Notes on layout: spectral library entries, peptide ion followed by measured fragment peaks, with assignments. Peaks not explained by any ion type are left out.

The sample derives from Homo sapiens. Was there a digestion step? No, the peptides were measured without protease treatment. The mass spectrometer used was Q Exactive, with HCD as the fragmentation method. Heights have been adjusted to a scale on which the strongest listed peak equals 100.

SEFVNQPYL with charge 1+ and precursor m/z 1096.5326
m/z 86.0970 (17.9)(immonium L/I) m/z 101.0718 (7.3)(immonium Q)
m/z 120.0808 (23.7)(immonium F) m/z 136.0754 (14.1)(immonium Y)
m/z 217.0819 (27.3)(b2) m/z 295.1650 (31.0)(y2)
m/z 342.1748 (17.1)(internal-VNQ) m/z 361.1881 (12.3)(internal-FVN)
m/z 364.1499 (85.9)(b3) m/z 392.2177 (100.0)(y3)
m/z 445.2110 (11.1)(b4-H2O) m/z 463.2190 (43.8)(b4)
m/z 489.2454 (21.2)(internal-FVNQ) m/z 502.2681 (23.0)(y4-H2O)
m/z 520.2763 (18.4)(y4) m/z 559.2466 (10.3)(b5-H2O)
m/z 560.2340 (19.4)(b5-NH3) m/z 577.2575 (22.5)(b5)
m/z 617.2936 (14.3)(y5-NH3) m/z 634.3232 (7.9)(y5)
m/z 687.3083 (20.4)(b6-H2O) m/z 688.2934 (29.9)(b6-NH3)
m/z 705.3196 (61.6)(b6) m/z 965.4436 (5.3)(b8)
ID confidence: almost certain, 99%

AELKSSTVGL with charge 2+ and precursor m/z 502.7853
m/z 72.0815 (47.4)(immonium V) m/z 74.0607 (6.4)(immonium T)
m/z 84.0449 (9.7)(immonium E-H2O) m/z 84.0813 (22.9)(immonium K-NH3)
m/z 86.0970 (100.0)(immonium L/I) m/z 102.0553 (12.0)(immonium E)
m/z 129.1023 (40.6)(internal-VG-CO) m/z 132.1019 (64.6)(y1)
m/z 157.0970 (3.7)(internal-VG) m/z 171.1130 (8.1)(y2-H2O)
m/z 173.0920 (35.2)(a2) m/z 189.0874 (10.9)(internal-ST)
m/z 189.1234 (78.0)(y2) m/z 201.0869 (35.5)(b2)
m/z 201.1239 (3.1)(internal-TV) m/z 215.1387 (12.4)(internal-EL-CO)
m/z 242.1861 (5.8)(internal-LK) m/z 243.1339 (5.1)(internal-EL)
m/z 288.1905 (4.4)(y3) m/z 300.1601 (4.1)(b6-NH3++)
m/z 308.6737 (2.8)(b6++) m/z 314.1701 (3.1)(b3)
m/z 375.1855 (5.0)(internal-SSTV) m/z 529.2947 (1.7)(b5)
m/z 599.3129 (18.3)(b6-NH3) m/z 673.3975 (3.8)(y7-H2O)
m/z 691.4001 (8.8)(y7) m/z 699.3712 (16.5)(b7-H2O)
m/z 717.3777 (12.9)(b7) m/z 786.4597 (5.7)(y8-H2O)
m/z 788.4537 (3.9)(a8) m/z 798.4365 (8.2)(b8-H2O)
m/z 804.4913 (26.4)(y8) m/z 816.4429 (9.4)(b8)
m/z 855.4488 (3.8)(b9-H2O) m/z 873.4753 (6.9)(b9)
ID confidence: almost certain, 99%